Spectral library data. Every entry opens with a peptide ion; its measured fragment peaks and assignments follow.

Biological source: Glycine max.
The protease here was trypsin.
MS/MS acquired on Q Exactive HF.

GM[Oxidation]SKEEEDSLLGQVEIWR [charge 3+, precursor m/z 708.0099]
147.11 5%
158.09 3% y1-NH3
159.09 7% immonium W
169.06 4%
171.11 10% int(LG)
173.13 8% int(SL-CO)
175.12 20% y1
183.11 5% int(SL-H2O)
185.16 4%
186.09 11% int(GQ)
188.04 4%
199.18 10% int(LL-CO)
201.12 6% int(SL)
205.06 5% b2
213.09 4%
215.14 4% int(EI-CO)
216.14 5% int(SK)
218.15 5%
227.18 8% int(LL)
228.13 4% int(QV)
229.12 5% int(VE)
241.08 3%
243.13 4% int(EI)
285.16 4% int(GQV)
299.17 6% int(LGQ)
344.17 11% y2-NH3
361.20 20% y2
414.20 5% int(GQVE)
417.21 3%
474.28 19% y3
496.19 4% b9-H2O++
549.24 3% b5
577.30 4%
603.33 40% y4
645.35 5%
678.28 5% b6
702.39 39% y5
716.40 5%
769.40 4%
787.31 3%
805.33 4%
807.33 5% b7
812.45 4% y6-H2O
813.44 5% y6-NH3
830.45 14% y6
832.46 4%
869.46 3% y7-H2O
870.45 8% y7-NH3
887.47 100% y7
922.34 7% b8
945.39 3% b9-CH4SO
991.36 12% b9-H2O
993.39 4%
1000.56 31% y8
1009.38 17% b9
1040.47 3%
1058.46 6%
1104.45 7% b10-H2O
1105.47 4%
1122.46 15% b10
1140.66 3%
1141.65 9%
1142.66 9%
1143.65 3%
Certainty: 99%

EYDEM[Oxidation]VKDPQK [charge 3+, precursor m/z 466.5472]
101.07 8% immonium Q
102.06 9% a1
104.05 4% immonium M
107.05 5%
110.07 10%
115.09 5%
119.05 4%
120.08 14%
125.07 4%
129.10 42% y1-H2O
130.09 16% y1-NH3
136.08 97% immonium Y
143.12 6%
147.11 21% y1
153.07 6%
173.13 5%
175.12 9%
185.09 4%
195.08 3%
198.12 5%
201.12 3%
202.09 14%
213.09 4%
215.14 5%
217.08 9%
219.11 5%
226.12 28%
240.13 3%
244.13 4% y4++
245.08 10%
247.11 100%
257.16 5% y2-H2O
258.14 8% y2-NH3
265.12 13% a2
272.17 4%
275.10 9% b2-H2O
275.17 6% y2
277.09 4%
328.11 4%
337.19 10%
343.20 3% int(VKD)
372.22 63% y3
374.10 4% int(DEM[Oxidation]-H2O)
392.11 10% int(DEM[Oxidation])
418.24 4%
426.24 5%
442.27 4%
454.74 3%
486.75 5% y8-H2O++
487.25 8% y4
490.23 5% int(M[Oxidation]VKD)
500.24 4%
519.29 4%
521.26 4% y9-CH4SO++
537.27 4%
553.27 5% y9++
555.28 3%
601.27 7%
615.35 8% y5
619.27 4%
670.30 8%
714.42 5% y6
733.36 4%
734.30 12%
Certainty: 99%